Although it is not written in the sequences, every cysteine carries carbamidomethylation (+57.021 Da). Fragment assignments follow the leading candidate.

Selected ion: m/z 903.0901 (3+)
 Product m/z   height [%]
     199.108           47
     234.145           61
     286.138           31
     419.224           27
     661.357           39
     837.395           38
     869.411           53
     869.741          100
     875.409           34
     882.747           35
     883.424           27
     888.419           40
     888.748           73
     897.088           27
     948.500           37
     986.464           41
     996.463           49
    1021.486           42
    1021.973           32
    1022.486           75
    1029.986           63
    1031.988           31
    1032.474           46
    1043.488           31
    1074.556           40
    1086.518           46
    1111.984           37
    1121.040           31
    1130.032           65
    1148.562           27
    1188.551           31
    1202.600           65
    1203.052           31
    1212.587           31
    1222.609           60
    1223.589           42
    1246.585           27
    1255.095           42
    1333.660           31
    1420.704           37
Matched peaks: 199.108: b(2) | 234.145: y(2) | 286.138: b(3) | 869.411: y(24)+++ | 869.741: y(24)+++ isotope | 883.424: y(16)-H2O++ | 897.088: p-H2O+++ | 986.464: y(18)++ | 1029.986: y(19)++ | 1086.518: y(20)++ | 1121.040: y(21)-H2O++ | 1130.032: y(21)++ | 1203.052: y(22)-NH3++ | 1246.585: y(23)-NH3++ | 1255.095: y(23)++
Putative IDs:
- TPSYSISSTLNPQAPEFILGCTASK with a calcium ion in place of two protons (+37.947 Da) (unlocalised) | very low

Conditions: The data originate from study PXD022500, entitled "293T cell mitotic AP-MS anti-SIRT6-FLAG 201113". Organism: Homo sapiens. Recorded for this sample: strain: HEK293T; material: cells; treatment: paclitaxel (mitotic arrest); time: mitosis; medium: DMEM with 10% fetal bovine serum; extract: anti-FLAG immunoprecipitation, in-gel digest. enzyme=trypsin. The instrument was Q Exactive HF, and the fragmentation method was HCD.